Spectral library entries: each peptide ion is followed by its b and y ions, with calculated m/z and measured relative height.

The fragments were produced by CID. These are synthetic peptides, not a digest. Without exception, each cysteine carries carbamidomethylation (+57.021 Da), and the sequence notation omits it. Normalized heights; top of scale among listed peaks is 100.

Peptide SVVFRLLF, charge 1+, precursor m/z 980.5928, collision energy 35
```
286.176, 9 = b3
433.245, 4 = b4
548.355, 17 = y4
589.346, 76 = b5
695.424, 7 = y5
702.430, 57 = b6
794.492, 3 = y6
815.514, 100 = b7
893.561, 2 = y7
```

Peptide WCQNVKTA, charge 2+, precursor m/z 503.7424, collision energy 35
```
191.103, 35 = y2
209.637, 5 = y4²⁺
266.658, 5 = y5²⁺
319.198, 58 = y3
330.687, 9 = y6²⁺
347.117, 72 = b2
408.695, 16 = b6²⁺
410.703, 23 = y7²⁺
418.266, 9 = y4
459.219, 98 = b7²⁺
475.176, 23 = b3
532.309, 21 = y5
589.219, 9 = b4
660.367, 93 = y6
688.287, 100 = b5
816.382, 65 = b6
820.398, 23 = y7
```

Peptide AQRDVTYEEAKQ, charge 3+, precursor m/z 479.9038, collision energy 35
```
147.076, 11 = y1
173.608, 2 = y3²⁺
200.103, 9 = b2
236.119, 2 = b4²⁺
238.129, 1 = y4²⁺
275.171, 14 = y2
285.653, 6 = b5²⁺
302.650, 11 = y5²⁺
336.177, 31 = b6²⁺
346.208, 37 = y3
356.204, 4 = b3
384.182, 98 = y6²⁺
417.709, 41 = b7²⁺
434.706, 16 = y7²⁺
471.231, 23 = b4
546.751, 35 = b9²⁺
570.299, 28 = b5
582.270, 23 = b10²⁺
604.294, 100 = y5
619.804, 21 = y10²⁺
646.318, 77 = b11²⁺
671.347, 67 = b6
683.833, 3 = y11²⁺
767.357, 45 = y6
834.410, 17 = b7
868.405, 5 = y7
963.453, 3 = b8
1092.496, 2 = b9
1163.533, 11 = b10
```

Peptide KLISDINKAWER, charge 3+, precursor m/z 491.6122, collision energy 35
```
175.119, 9 = y1
242.186, 3 = b2
281.143, 4 = y4²⁺
304.162, 6 = y2
345.190, 7 = y5²⁺
355.270, 5 = b3
402.212, 8 = y6²⁺
456.779, 2 = b8²⁺
458.754, 70 = y7²⁺
490.241, 1 = y3
516.267, 5 = y8²⁺
557.329, 21 = b5
559.783, 34 = y9²⁺
561.278, 39 = y4
585.338, 1 = b10²⁺
616.325, 84 = y10²⁺
649.859, 2 = b11²⁺
670.413, 6 = b6
672.867, 100 = y11²⁺
689.373, 8 = y5
784.456, 5 = b7
803.416, 3 = y6
912.551, 2 = b8
1118.559, 1 = y9
```